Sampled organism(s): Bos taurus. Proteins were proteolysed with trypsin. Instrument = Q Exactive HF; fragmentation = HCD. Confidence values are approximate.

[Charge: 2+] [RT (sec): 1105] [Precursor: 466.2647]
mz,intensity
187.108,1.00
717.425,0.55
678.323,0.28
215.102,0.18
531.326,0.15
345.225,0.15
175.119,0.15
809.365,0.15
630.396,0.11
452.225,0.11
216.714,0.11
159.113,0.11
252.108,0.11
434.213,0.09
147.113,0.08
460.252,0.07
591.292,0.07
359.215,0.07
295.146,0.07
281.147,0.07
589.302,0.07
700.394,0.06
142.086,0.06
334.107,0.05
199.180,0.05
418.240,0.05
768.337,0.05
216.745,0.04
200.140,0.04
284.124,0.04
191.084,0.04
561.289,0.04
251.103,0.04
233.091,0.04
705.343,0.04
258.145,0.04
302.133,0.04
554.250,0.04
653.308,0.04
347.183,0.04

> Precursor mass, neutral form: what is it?
By the relation M = (m/z − 1.00728) × 2, M is 930.515 Da.

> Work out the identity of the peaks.
y1 +K = 147.113, y3 +RD = 418.240, y4 +L = 531.326, y5 +V = 630.396, y6 +S = 717.425, y6++ = 359.215, b2 +DV = 215.102, b3 +S = 302.133, y6-NH3 = 700.394, b3-H2O = 284.124, a2 = 187.108

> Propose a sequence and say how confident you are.
  DVSVLRDK: 0.99

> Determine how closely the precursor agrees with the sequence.
Theoretical m/z = 466.2640, thus error = +1.5 ppm.